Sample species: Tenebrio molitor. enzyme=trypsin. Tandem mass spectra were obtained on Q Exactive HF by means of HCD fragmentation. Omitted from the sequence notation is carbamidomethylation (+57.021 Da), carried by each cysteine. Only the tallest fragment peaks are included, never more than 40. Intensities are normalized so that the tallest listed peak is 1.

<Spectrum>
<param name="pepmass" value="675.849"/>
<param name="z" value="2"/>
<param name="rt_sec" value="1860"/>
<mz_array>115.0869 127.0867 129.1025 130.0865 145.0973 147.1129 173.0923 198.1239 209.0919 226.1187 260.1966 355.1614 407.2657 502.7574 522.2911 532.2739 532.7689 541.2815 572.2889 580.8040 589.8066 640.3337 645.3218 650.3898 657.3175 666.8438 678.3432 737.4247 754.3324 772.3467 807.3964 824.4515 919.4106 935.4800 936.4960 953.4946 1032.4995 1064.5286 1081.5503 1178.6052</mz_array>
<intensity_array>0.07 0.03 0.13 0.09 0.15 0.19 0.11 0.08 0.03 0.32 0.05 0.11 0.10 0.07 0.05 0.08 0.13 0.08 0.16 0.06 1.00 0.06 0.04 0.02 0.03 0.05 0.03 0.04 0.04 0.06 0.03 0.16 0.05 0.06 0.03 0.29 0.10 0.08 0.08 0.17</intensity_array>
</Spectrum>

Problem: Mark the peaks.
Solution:
- 129.1025: y1-H2O
- 130.0865: y1-NH3
- 145.0973: a2
- 147.1129: y1
- 173.0923: b2
- 198.1239: int(PQ-CO)
- 226.1187: int(PQ)
- 260.1966: y2
- 355.1614: int(PQE)
- 407.2657: y3
- 522.2911: y4
- 532.2739: y9-H2O(2+)
- 532.7689: y9-NH3(2+)
- 541.2815: y9(2+)
- 580.8040: y10-H2O(2+)
- 589.8066: y10(2+)
- 640.3337: y11(2+)
- 650.3898: y5
- 657.3175: int(PQESSK)
- 666.8438: precursor-H2O(2+)
- 737.4247: y6
- 824.4515: y7
- 935.4800: y8-H2O
- 953.4946: y8
- 1064.5286: y9-NH3
- 1081.5503: y9
- 1178.6052: y10

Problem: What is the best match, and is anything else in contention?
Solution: ATPQESSKDFLK
Confidence in the match: confident

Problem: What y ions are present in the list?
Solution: y1, y2, y3, y4, y5, y6, y7, y8, y9, y10 and y11.

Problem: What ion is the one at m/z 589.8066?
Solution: mz=589.8066; ion=y10(2+); description=the last 10 residues (PQESSKDFLK), charge 2+

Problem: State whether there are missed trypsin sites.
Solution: The sequence shows 1: after K8.